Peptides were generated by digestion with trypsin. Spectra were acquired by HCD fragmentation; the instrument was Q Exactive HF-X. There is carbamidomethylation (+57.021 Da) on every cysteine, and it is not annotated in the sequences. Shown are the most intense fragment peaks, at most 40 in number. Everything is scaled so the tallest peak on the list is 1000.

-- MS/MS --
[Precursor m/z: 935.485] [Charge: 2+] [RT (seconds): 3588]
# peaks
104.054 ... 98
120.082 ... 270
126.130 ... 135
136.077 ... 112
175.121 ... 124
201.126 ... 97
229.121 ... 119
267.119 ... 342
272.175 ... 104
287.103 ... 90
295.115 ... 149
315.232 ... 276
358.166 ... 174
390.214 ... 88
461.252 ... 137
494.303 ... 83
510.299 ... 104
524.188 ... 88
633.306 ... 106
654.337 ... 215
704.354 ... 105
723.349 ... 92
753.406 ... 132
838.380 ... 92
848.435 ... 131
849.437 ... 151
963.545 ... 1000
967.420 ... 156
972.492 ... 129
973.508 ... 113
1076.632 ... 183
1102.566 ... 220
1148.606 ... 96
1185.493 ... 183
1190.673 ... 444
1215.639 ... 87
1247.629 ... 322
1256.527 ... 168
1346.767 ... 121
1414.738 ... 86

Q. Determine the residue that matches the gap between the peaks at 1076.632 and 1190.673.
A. The residue matching the gap of 114.041 is asparagine (N), residue mass 114.043.

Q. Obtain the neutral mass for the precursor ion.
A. Result 1868.955 Da; calc: (m/z − 1.00728) × 2.

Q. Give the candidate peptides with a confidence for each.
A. MYNDGVNLPIVCYALK 90%

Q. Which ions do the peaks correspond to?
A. y4 = 494.30 | y5 = 654.34 | y6 = 753.41 | y8 = 963.55 | y9 = 1076.63 | y10 = 1190.67 | y12 = 1346.77 | b2 = 295.12 | b4 = 524.19 | a2 = 267.12 | int. NDG = 287.10 | int. PIVCYA = 704.35 | imm(M) = 104.05 | imm(Y) = 136.08
Likely interfering peptide: FREEAPIEFAGISVASMEDFDASQR (3+), giving y1 = 175.12 | y3 = 390.21 | y4 = 461.25 | b5 = 633.31 | y6 = 723.35 | y7 = 838.38 | y8 = 967.42 | b8 = 972.49 | y10 = 1185.49 | b11 = 1247.63